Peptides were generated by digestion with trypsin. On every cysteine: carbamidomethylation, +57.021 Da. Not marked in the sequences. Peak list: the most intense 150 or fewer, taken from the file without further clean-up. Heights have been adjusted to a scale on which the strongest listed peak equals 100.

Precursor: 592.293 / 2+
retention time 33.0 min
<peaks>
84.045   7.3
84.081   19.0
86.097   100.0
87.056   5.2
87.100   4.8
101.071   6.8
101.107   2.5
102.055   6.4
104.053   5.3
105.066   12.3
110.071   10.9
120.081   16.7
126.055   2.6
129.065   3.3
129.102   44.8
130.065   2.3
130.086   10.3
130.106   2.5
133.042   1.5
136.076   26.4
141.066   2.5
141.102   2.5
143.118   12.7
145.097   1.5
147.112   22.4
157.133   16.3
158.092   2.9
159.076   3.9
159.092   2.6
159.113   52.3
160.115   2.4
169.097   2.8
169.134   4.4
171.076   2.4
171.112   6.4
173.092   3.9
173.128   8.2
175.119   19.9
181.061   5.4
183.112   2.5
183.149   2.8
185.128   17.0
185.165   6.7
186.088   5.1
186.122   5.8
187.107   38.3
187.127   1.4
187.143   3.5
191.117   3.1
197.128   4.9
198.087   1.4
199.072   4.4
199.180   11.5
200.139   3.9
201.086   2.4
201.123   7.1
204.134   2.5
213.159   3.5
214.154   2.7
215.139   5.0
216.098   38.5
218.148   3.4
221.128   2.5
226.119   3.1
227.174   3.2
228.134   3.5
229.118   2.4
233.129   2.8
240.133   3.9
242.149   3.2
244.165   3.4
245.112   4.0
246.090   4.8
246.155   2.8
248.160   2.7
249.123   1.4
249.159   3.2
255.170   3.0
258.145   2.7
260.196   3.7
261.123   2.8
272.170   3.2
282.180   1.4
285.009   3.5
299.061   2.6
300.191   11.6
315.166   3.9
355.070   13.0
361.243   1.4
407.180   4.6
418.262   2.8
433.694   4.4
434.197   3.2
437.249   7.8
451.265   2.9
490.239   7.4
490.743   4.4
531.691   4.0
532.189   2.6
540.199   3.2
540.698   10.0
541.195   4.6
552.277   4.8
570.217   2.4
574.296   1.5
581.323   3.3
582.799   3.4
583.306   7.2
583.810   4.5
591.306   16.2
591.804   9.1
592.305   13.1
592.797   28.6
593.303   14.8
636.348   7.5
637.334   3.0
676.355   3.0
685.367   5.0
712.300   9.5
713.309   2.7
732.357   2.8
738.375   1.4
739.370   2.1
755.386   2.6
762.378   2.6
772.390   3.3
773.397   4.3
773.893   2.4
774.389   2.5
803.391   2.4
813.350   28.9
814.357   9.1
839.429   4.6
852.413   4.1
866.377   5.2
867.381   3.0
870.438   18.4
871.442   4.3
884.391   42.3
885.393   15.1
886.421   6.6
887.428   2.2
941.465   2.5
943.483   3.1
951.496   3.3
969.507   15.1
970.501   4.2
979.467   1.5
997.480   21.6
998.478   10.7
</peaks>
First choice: SVIATCDYVR
Probability: 99%
Mods: only the fixed ones; Chemical formula: C50H82N14O17S; Calculated mass: 1182.5703 Da; Bonds covered: 7 of 9; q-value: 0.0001; Order taken from the database: S1-V2, Y8-V9
Peak labels:
ion	m/z
L/I immonium	86.10
a2	159.11
y7	884.39
b2	187.11
y6	813.35
Y immonium	136.08
y8	997.48
y1	175.12
internal IA	185.13
internal IA-CO	157.13
y7 isotope	885.39
b3	300.19
y8 isotope	998.48
y5	712.30
y6 isotope	814.36
y3	437.25
y8-H2O 2+	490.24
internal VI-CO	185.17
y7-H2O	866.38
y4	552.28
L/I immonium isotope	87.10
y6 2+	407.18
y8-H2O 2+ isotope	490.74
y7-H2O 2+	433.69
internal AT	173.09
internal VI	213.16
y7-H2O 2+ isotope	434.20
y7-H2O isotope	867.38
y1-NH3	158.09
b2-H2O	169.10
y5 isotope	713.31
a2 isotope	160.12
C(cam) immonium	133.04
internal AT-CO	145.10
y8-H2O	979.47
b3-H2O	282.18
Probably co-isolated: SQVGTMYGTLK (2+), giving y1 147.11, b2 216.10, y2 260.20, b3 315.17, y3 361.24, y4 418.26, y8 870.44, y9 969.51